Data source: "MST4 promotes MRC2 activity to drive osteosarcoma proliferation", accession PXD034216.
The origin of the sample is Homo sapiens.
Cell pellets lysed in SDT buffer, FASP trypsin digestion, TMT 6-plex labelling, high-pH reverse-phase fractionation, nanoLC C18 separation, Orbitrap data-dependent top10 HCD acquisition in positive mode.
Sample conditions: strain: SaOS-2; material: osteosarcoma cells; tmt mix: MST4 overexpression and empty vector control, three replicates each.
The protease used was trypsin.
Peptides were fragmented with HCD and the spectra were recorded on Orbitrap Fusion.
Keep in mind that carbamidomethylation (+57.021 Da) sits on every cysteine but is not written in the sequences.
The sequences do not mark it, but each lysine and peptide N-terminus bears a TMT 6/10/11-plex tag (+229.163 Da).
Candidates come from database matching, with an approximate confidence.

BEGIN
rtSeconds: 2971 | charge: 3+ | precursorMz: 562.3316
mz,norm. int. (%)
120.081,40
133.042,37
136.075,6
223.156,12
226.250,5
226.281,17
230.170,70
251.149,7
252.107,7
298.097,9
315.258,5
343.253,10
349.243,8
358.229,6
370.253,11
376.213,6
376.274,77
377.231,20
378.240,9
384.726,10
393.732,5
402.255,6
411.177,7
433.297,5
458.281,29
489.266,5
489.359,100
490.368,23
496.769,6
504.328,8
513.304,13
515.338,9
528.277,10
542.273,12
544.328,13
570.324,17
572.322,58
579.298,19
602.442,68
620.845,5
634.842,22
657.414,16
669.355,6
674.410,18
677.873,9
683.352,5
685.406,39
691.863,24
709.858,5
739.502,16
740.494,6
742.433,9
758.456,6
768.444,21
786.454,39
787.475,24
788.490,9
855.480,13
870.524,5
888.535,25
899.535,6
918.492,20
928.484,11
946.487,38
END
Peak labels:
m/z 376.274: y1 +K
m/z 489.359: y2 +L
m/z 602.442: y3 +L
m/z 739.502: y4 +H
m/z 370.253: y4(2+)
m/z 899.535: y5 +C
m/z 343.253: b1 +L
m/z 458.281: b2 +D
m/z 572.322: b3 +N
m/z 685.406: b4 +L
m/z 786.454: b5 +T
m/z 946.487: b6 +C
m/z 542.273: b7(2+) +H
m/z 768.444: b5-H2O
m/z 315.258: a1
m/z 544.328: a3
m/z 657.414: a4
m/z 758.456: a5
m/z 918.492: a6
m/z 223.156: internal-HL-CO
m/z 251.149: internal-HL
m/z 298.097: internal-CH
m/z 411.177: internal-CHL
m/z 133.042: C(cam) immonium
m/z 230.170: tag ion
Candidates: {"LDNLTCHLLK": "99%"}
Calculated monoisotopic mass: 1683.9748 Da
Precursor error: -1.1 ppm
Explained intensity: 61%
Bonds covered: 9 of 9
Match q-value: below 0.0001
Measured neutral mass: 1683.973 Da
Residues whose order the peaks leave open: none